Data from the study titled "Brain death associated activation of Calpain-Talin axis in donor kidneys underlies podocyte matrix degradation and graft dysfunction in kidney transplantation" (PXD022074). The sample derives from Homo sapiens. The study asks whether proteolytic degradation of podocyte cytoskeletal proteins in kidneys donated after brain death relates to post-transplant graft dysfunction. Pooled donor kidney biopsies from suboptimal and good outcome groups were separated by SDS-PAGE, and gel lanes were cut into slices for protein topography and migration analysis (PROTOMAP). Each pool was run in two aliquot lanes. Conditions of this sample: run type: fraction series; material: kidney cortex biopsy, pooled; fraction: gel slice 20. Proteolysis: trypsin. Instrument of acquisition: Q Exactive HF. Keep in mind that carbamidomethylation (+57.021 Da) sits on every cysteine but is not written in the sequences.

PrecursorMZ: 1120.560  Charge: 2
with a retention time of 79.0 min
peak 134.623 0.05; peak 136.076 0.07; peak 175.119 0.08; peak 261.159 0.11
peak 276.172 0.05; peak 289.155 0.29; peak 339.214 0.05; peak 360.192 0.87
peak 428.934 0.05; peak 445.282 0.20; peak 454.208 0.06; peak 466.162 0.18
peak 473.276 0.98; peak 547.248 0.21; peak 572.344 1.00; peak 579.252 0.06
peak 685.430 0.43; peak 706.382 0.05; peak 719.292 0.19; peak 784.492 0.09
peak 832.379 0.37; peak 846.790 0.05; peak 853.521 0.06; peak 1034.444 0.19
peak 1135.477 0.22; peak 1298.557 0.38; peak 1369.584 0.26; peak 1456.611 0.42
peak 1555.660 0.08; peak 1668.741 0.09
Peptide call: [+26.0157]-VYAIVLVSAYTSDLGDENER
Match probability: 0.90
Intensity explained: 89% | Protein: Serine hydrolase RBBP9 (RBBP9, O75884) | Organism: Homo sapiens | Measured neutral mass: 2239.105 Da | Residues the ladder does not order: V1-Y2, S12-D13, G15-D16, E17-E19
Annotation: y1 175.119, y4 547.248, y6 719.292, y7 832.379, y9 1034.444, y10 1135.477, y11 1298.557, y12 1369.584, y13 1456.611, b2 289.155, b3 360.192, b4 473.276, b5 572.344, b6 685.430, b7 784.492, b8-H2O 853.521, a2 261.159, a4 445.282, Imm-Y 136.076